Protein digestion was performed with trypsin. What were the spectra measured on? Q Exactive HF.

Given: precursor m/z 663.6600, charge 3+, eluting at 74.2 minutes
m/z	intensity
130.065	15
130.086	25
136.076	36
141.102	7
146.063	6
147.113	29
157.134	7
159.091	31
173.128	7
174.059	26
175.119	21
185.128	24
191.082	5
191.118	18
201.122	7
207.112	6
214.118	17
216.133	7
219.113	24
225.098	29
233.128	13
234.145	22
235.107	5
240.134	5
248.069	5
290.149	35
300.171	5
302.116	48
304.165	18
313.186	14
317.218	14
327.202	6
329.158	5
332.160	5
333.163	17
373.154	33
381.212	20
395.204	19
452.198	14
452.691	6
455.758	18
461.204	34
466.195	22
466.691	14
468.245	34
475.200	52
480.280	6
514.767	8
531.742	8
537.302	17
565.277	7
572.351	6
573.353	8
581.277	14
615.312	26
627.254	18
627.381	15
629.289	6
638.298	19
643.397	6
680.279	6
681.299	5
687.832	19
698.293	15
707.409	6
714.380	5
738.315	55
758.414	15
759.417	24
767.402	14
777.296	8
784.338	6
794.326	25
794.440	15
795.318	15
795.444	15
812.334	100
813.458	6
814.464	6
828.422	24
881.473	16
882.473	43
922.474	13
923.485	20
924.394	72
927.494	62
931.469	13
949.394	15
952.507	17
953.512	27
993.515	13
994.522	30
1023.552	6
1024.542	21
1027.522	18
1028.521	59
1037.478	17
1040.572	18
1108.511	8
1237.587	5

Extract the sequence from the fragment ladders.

The precursor, m/z 663.6600 with charge state 3+, has neutral mass 1987.958 Da.

From a start of water plus a proton (19.018), the y ions read from the C-terminal end:
y1 147.113: +128.095 = K
y2 234.145: +87.032 = S
y3 381.212: +147.067 = F
y4 468.245: +87.033 = S
y5 615.312: +147.067 = F
y6 714.380: +99.068 = V
y7 828.422: +114.042 = N
y8 927.494: +99.072 = V
y9 1040.572: +113.078 = L/I
Delta mass, final y ion to intact peptide (MH+): 948.39 = an unresolved gap

From a start of one proton (1.007), the b ions read from the N-terminal end:
b2 225.098: +224.091 = possibly H + S
b ion 627.254: +402.156 = an unresolved gap
b ion 698.293: +71.039 = A
b ion 812.334: +114.041 = N
b ion 949.394: +137.060 = H

Putting the steps together: {224.091}{402.156}ANHLVNVFSFSK. This is not a full sequence. Leu and Ile weigh the same, so both are written L.

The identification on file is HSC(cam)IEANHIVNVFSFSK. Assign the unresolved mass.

224.091: HS, 224.091 by calculation
402.156: C(cam)IE, 402.157 by calculation
The whole peptide comes to 1987.957 Da, against 1987.958 measured.

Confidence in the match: 99%
Assigned peaks: 130.09 is y1-NH3 | 147.11 is y1 | 216.13 is y2-H2O | 225.10 is b2 | 234.15 is y2 | 313.19 is int VNV | 327.20 is int IVN | 381.21 is y3 | 466.20 is b8-H2O²⁺ | 466.69 is b8-NH3²⁺ | 468.25 is y4 | 475.20 is b8²⁺ | 531.74 is b9²⁺ | 581.28 is b10²⁺ | 615.31 is y5 | 627.25 is b5 | 629.29 is b11-H2O²⁺ | 638.30 is b11²⁺ | 680.28 is b6-H2O | 687.83 is b12²⁺ | 698.29 is b6 | 714.38 is y6 | 784.34 is a7 | 794.33 is b7-H2O | 812.33 is b7 | 828.42 is y7 | 927.49 is y8 | 949.39 is b8 | 1023.55 is y9-NH3 | 1040.57 is y9